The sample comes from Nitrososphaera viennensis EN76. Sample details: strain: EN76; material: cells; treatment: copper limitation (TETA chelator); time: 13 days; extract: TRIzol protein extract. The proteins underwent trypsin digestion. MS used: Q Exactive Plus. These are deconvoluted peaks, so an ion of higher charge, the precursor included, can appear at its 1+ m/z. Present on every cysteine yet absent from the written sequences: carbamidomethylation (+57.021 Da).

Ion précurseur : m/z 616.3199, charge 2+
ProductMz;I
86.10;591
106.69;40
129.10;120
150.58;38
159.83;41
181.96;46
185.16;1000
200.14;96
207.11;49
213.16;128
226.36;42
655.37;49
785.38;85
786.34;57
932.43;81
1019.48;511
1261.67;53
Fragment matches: y7 785.38; y9 +SF 1019.48; b2 +LV 213.16; y1-H2O 129.10; a2 185.16; immonium L/I 86.10
Top hit: LVSFDEGHLSK
Chance of being right: 60%